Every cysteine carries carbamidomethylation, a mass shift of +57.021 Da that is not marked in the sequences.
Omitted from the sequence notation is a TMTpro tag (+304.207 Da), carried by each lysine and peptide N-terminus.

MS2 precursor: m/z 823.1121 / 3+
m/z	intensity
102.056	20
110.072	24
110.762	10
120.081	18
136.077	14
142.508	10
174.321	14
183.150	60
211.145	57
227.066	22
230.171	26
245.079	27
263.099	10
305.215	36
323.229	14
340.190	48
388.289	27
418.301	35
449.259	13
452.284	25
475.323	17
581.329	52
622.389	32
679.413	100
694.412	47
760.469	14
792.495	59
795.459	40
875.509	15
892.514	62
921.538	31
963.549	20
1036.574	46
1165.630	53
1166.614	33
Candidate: LGFGLEDEPLEAPTKEN
Conf.: confident, 99%
Mods: only the fixed ones
Formula: C98[13C]14H177N21[15N]4O36
Calculated monoisotopic mass: 2466.3139 Da
Intensity explained: 71%
Protein: Erlin-2 (Erlin2, Q8BFZ9)
Taxon: Mus musculus
Observed mass: 2466.314 Da
Annotation:
b4: 679.413
y5: 892.514
int PL-28: 183.150
b5: 792.495
int PL: 211.145
b8: 1165.630
int EPL: 340.190
y3: 694.412
b7: 1036.574
y4: 795.459
tag ion: 305.215
b1: 418.301
b3: 622.389
b6: 921.538
y2-17: 245.079
imm. E: 102.056
y6: 963.549
imm. F: 120.081
b2: 475.323

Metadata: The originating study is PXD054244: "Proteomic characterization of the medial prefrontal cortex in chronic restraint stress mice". Sample species: Mus musculus. Enzyme: trypsin. Data were collected on Orbitrap Fusion Lumos.